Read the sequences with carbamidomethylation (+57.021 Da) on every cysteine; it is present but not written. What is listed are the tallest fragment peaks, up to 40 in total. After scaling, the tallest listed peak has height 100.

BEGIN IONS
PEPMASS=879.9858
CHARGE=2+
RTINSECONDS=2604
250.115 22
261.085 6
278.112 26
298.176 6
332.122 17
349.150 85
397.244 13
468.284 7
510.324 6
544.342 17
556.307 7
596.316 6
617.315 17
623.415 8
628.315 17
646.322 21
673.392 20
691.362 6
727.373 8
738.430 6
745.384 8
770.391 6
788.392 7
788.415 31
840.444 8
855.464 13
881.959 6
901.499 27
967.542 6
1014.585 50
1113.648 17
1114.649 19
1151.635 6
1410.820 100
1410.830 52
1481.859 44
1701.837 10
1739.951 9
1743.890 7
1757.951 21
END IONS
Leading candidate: NYAPTVVLLDEGNLIK [very strong]
PTMs: none
Molecular formula: C80H131N19O25
Explained intensity: 73%
Cleavages seen: 8 of 15
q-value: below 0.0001
Protein match: Aspartate 1-decarboxylase (panD, B8GYS2)
Protein positions: 100-115
Peak labels: 544.342 = y5; 673.392 = y6; 788.415 = y7; 901.499 = y8; 1014.585 = y9; 1113.648 = y10; 1410.820 = y13; 1481.859 = y14; 278.112 = b2; 349.150 = b3; 646.322 = b6; 745.384 = b7; 261.085 = b2-NH3; 332.122 = b3-NH3; 628.315 = b6-H2O; 727.373 = b7-H2O; 250.115 = a2; 298.176 = int(PTV); 397.244 = int(PTVV); 623.415 = int(PTVVLL); 1114.649 = y10 M+1

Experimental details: Organism of origin: Caulobacter vibrioides NA1000. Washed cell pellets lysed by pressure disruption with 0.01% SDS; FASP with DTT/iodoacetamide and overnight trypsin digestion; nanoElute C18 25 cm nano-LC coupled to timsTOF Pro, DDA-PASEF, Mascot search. Experimental condition: strain: NA1000; material: whole cells. Enzyme: trypsin. Tandem mass spectra were obtained on timsTOF Pro.